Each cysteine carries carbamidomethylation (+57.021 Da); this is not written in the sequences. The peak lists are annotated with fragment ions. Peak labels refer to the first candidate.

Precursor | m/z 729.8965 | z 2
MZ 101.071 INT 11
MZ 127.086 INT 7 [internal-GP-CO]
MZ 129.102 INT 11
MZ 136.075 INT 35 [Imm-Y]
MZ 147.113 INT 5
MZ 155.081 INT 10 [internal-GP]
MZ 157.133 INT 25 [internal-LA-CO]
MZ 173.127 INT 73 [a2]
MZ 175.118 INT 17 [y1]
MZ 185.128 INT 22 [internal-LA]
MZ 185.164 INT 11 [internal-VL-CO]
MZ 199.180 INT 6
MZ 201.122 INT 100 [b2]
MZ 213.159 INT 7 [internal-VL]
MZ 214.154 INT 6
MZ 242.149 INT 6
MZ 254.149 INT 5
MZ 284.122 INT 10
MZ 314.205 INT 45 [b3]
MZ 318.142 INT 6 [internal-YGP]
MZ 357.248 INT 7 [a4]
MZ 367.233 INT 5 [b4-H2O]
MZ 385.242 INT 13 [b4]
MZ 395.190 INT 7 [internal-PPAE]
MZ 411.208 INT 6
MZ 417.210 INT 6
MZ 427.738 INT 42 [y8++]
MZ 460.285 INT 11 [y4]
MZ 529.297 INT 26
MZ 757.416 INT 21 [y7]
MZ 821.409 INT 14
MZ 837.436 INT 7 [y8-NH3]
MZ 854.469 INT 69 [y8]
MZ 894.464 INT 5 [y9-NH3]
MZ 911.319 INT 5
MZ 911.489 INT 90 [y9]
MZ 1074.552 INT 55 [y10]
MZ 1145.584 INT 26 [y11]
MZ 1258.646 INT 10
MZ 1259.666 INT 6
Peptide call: TVLAYGPPAETIAR
Conf.: very high, 99%
Other contenders: none
Theoretical neutral mass: 1457.7878 Da
Matched intensity: 84%
Bond coverage: 8 of 13
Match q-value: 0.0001
Stretches of unproven order: T1-V2, P8-E10, T11-A13

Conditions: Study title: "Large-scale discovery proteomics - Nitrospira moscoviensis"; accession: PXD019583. Taxonomy: Nitrospira moscoviensis. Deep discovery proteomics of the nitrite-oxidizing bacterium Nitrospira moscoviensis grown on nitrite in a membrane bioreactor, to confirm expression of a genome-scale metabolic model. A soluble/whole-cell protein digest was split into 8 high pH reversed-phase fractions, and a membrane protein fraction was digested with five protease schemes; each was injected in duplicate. Recorded for this sample: run type: fraction series; strain: M-1; genome: NZ_CP011801.1; material: cells; medium: NOB mineral salts medium with nitrite; setting: membrane bioreactor, steady state; extract: soluble protein fraction, high pH reversed-phase fractionated; fraction: high pH fraction 4. The digestion used trypsin. Instrument for these spectra: Q Exactive.